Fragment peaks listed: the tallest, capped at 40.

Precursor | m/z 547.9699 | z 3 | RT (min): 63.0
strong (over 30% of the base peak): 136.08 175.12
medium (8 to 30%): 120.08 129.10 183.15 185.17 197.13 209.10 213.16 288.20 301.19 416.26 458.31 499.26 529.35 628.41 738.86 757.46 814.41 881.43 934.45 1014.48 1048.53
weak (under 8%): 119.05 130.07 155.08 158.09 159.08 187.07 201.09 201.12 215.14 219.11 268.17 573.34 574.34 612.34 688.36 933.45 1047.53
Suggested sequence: RVNELSDAEVLQIR
Estimated confidence: very high
Close rivals: none close
Calculated monoisotopic mass: 1640.8846 Da | Intensity explained: 33% | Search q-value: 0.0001 | Protein's organism: Paracoccus denitrificans | Neutral mass: 1640.888 Da | Order taken from the database: R1-E4, S6-D7
Interpreted peaks:
158.09 y1-NH3
175.12 y1
288.20 y2
416.26 y3
499.26 b4
529.35 y4
612.34 b5
628.41 y5
757.46 y6
814.41 b7
1014.48 b9

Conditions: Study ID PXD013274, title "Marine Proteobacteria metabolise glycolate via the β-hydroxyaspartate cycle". The biological material was derived from Paracoccus denitrificans PD1222. The sample: strain: PD1222; material: cells; time: mid-exponential phase; extract: SDS lysate, tryptic peptides (SP3). Digestion was done with trypsin. The peptides were measured on Q Exactive.